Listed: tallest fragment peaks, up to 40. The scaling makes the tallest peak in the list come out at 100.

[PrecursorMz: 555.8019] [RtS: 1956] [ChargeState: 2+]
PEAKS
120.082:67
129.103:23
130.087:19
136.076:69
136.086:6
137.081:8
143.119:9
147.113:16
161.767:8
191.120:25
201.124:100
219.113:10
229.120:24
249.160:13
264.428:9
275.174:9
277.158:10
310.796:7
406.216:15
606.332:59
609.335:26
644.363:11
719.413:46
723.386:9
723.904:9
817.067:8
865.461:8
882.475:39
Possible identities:
  DLYLSLMQK | confident, 99%
PTMs: none; Elemental formula: C50H83N11O15S; Explained intensity: 69%; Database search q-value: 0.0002; From protein: histidine kinase (C3Y92_13130, A0A4P6HLQ6); Protein positions: 658-666; Precursor neutral mass: 1109.589 Da; Order not shown by the fragments: D1-L2, S5-L6
Ions assigned:
y1: 147.113
y2: 275.174
y3: 406.216
y5: 606.332
y6: 719.413
y7: 882.475
b2: 229.120
y1-H2O: 129.103
y1-NH3: 130.087
y7-NH3: 865.461
a2: 201.124
internal-LY-CO: 249.160
internal-LY: 277.158
imm. Y: 136.076
imm. Y isotope: 137.081

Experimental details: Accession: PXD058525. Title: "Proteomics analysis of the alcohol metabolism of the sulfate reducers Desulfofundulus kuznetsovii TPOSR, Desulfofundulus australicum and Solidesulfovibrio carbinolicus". Recorded for this sample: material: cells; genotype: wild type; treatment: electron donor: ethanol; dose: 20 mM; medium: sulfate basal medium with cobalt and vitamin B12; time: mid-exponential phase. The proteins had been digested by trypsin. Instrument: Orbitrap Exploris 480, HCD.